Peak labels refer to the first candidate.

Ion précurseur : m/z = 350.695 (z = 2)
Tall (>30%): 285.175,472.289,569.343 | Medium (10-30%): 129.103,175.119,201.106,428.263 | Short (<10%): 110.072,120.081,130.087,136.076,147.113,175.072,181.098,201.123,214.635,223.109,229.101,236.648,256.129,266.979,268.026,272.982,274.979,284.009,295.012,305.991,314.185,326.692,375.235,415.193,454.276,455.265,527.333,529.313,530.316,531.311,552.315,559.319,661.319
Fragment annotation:
175.119 → y1
375.235 → y3
472.289 → y4
236.648 → y4^2+
569.343 → y5
285.175 → y5^2+
229.101 → b2
454.276 → y4-H2O
455.265 → y4-NH3
552.315 → y5-NH3
201.106 → a2
201.123 → internal-TV
Peptide call: MPPTVR - highly likely, 90%
Mods: none
Molecular formula: C30H53N9O8S
Explained intensity: 63%
Bonds covered: 4 of 5
Protein match: Multifunctional protein CAD (CAD, P27708)
Position in protein: 2111-2116
Species: Homo sapiens

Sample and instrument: Origin (species): Homo sapiens. For digestion, trypsin was used. Fragmentation by HCD.